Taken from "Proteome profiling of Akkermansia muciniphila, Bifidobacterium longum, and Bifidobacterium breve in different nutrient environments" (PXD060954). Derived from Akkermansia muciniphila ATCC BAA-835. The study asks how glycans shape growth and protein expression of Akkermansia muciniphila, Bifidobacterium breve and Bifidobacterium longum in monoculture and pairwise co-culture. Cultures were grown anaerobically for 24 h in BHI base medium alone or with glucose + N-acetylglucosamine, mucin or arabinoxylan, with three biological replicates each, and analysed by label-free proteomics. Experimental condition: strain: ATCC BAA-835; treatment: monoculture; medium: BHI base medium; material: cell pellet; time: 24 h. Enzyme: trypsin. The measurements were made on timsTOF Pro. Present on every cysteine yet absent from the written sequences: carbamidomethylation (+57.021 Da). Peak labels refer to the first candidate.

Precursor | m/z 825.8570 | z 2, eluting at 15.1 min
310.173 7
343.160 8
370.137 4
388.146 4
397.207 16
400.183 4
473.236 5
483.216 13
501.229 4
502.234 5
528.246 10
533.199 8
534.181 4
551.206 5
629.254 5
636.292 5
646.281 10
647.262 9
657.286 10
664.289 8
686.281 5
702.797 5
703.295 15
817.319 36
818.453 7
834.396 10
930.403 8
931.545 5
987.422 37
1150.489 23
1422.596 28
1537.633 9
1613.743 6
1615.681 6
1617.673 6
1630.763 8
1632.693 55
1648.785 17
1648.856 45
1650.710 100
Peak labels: [(310.17, "y2"), (397.21, "y3"), (528.25, "y4"), (657.29, "y5"), (817.32, "y6"), (930.40, "y7"), (987.42, "y8"), (1150.49, "y9"), (1422.60, "y12"), (1537.63, "y13"), (343.16, "b3"), (400.18, "b4"), (501.23, "b5"), (664.29, "b6"), (834.40, "b8"), (702.80, "y12-H2O++"), (483.22, "b5-H2O"), (646.28, "b6-H2O"), (647.26, "b6-NH3"), (473.24, "a5"), (636.29, "a6"), (1650.71, "parent"), (388.15, "internal-DNGT")]
Candidates:
1. IDNGTYGICEMSYK (99%)
Modified residues: only the fixed ones
Elemental formula: C70H107N17O25S2
Precursor error: -4.3 ppm
Share of listed intensity explained: 64%
Cleavages seen: 12 of 13
Protein match: Transcriptional regulator, TraR/DksA family (Amuc_0096, B2ULP7)
Organism: Akkermansia muciniphila
Measured neutral mass: 1649.699 Da
Residues whose order the peaks leave open: Y13-K14